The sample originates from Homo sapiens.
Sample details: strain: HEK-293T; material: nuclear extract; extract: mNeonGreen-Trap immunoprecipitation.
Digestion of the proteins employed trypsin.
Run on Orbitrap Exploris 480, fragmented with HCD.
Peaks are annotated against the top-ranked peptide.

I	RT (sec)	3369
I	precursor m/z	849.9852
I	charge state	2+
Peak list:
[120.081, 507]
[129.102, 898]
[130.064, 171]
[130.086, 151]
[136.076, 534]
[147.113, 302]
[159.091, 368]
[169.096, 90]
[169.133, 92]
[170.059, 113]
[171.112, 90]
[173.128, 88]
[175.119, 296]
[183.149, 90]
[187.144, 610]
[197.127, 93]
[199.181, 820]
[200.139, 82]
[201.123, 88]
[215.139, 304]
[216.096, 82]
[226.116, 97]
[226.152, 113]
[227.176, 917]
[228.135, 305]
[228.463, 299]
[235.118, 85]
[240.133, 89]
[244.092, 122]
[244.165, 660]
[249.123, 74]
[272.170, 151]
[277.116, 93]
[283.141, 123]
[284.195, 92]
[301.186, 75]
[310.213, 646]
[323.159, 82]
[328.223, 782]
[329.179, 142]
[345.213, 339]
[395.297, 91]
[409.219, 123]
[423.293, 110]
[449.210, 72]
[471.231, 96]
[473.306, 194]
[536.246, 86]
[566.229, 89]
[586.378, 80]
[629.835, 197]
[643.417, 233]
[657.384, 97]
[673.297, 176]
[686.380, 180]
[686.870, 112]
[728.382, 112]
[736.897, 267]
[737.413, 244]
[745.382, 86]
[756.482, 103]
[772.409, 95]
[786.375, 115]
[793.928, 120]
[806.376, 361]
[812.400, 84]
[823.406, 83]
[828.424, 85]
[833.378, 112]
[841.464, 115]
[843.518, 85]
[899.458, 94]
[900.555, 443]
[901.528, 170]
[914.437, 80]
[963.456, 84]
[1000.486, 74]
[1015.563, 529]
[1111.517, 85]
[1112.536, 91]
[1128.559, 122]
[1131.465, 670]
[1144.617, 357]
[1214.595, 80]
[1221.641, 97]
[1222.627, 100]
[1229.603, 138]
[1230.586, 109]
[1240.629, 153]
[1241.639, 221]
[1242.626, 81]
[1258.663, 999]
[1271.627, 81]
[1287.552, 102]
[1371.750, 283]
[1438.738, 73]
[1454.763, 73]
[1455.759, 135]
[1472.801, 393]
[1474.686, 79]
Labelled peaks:
* 147.113 = y1 +K
* 244.165 = y2 +P
* 345.213 = y3 +T
* 473.306 = y4 +K
* 643.417 = y6 +GL
* 843.518 = y8 +SL
* 900.555 = y9 +G
* 1015.563 = y10 +D
* 1144.617 = y11 +E
* 1258.663 = y12 +N
* 629.835 = y12^2
* 1371.750 = y13 +I
* 686.380 = y13^2
* 1472.801 = y14 +T
* 736.897 = y14^2
* 227.176 = b2 +IL
* 328.223 = b3 +T
* 129.102 = y1-H2O
* 130.086 = y1-NH3
* 1241.639 = y12-NH3
* 1454.763 = y14-H2O
* 1455.759 = y14-NH3
* 728.382 = y14-NH3^2
* 310.213 = b3-H2O
* 423.293 = b4-H2O
* 199.181 = a2
* 841.464 = p-NH3^2
* 171.112 = internal LG
* 173.128 = internal SL-CO
* 187.144 = internal LT-CO
* 197.127 = internal LT-H2O
* 200.139 = internal IN-CO
* 201.123 = internal SL
* 215.139 = internal LT
* 216.096 = internal NE-CO
* 228.135 = internal IN
* 244.092 = internal NE
* 284.195 = internal LGL
* 329.179 = internal TIN
Candidate sequences:
#1 ILTINEDGSLGLKTPK | 99%
Mods: none; Formula: C75H131N19O25; Theoretical neutral mass: 1697.9564 Da; Cleavages seen: 12 of 15; Protein match: Zinc finger protein 148 (ZNF148, Q9UQR1); Location: 154-169; Organism: Homo sapiens; Residues the ladder does not order: S9-L10, G11-L12